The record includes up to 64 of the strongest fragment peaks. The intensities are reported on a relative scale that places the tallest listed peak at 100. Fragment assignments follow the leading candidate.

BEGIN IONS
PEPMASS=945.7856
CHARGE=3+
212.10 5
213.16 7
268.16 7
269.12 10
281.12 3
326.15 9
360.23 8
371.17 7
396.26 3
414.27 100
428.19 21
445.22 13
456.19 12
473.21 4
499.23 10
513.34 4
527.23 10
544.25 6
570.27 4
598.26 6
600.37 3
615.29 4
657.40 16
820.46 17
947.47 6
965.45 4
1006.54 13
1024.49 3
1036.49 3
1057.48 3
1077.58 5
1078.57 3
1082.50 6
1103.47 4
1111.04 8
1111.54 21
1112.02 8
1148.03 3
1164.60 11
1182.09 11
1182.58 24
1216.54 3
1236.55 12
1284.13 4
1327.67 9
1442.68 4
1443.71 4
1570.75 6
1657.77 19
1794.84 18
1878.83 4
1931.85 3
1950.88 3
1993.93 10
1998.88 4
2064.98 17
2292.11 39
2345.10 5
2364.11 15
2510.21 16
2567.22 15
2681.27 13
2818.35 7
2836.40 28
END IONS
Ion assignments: 414.27 is y4+, 513.34 is y5+ +V, 600.37 is y6+ +S, 657.40 is y7+ +G, 820.46 is y8+ +Y, 1006.54 is y9+ +W, 1077.58 is y10+ +A, 1164.60 is y11+ +S, 1327.67 is y12+ +Y, 1442.68 is y13+ +D, 1570.75 is y14+ +Q, 1657.77 is y15+ +S, 1794.84 is y16+ +H, 1993.93 is y18+ +AQ, 2064.98 is y19+ +A, 1111.04 is y21++ +GV, 2292.11 is y22+ +A, 1182.09 is y23++ +A, 2510.21 is y24+ +F, 2567.22 is y25+ +G, 1284.13 is y25++, 2681.27 is y26+ +N, 269.12 is b3+ +GPN, 326.15 is b4+ +G, 473.21 is b5+ +F, 544.25 is b6+ +A, 615.29 is b7+ +A, 396.26 is y4-H2O+, 2345.10 is y23-H2O+, 456.19 is b5-NH3+, 527.23 is b6-NH3+, 598.26 is b7-NH3+, 1024.49 is b12-NH3+, 1998.88 is b20-NH3+, 445.22 is a5+, 212.10 is int(PN), 268.16 is int(PGL)
Matches:
1) GPNGFAAGVAAQHSQDYSAWYGSVPGLK (99%)
Chemical formula: C128H183N35O39 | Calculated monoisotopic mass: 2834.3412 Da | Mass error: -2.2 ppm | Backbone bonds with an ion: 21 of 27 | Protein match: Pyruvate dehydrogenase E1 component subunit beta (SMACR_01215, A0A8S8ZN94) | Protein positions: 165-192 | Organism: Sordaria macrospora | Observed mass: 2834.335 Da | Order not fixed by the main ion series: G1-P2, G8-V9, A11-Q12, P25-K28

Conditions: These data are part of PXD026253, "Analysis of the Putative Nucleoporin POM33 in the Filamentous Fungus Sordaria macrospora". Taxonomy: Sordaria macrospora. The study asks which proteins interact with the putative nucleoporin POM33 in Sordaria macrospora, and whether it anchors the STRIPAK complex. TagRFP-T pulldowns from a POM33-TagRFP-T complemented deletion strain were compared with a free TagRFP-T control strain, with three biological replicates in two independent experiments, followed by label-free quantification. Experimental condition: material: mycelium; medium: biomalt maize medium (BMM), liquid; time: 3 days growth; extract: anti-TagRFP-T pulldown, in-gel tryptic digest. The digest was prepared with trypsin. The peptides were measured on Q Exactive HF. Peaks come from MaxQuant's processed lists, in which most multiply charged fragments are given as 1+.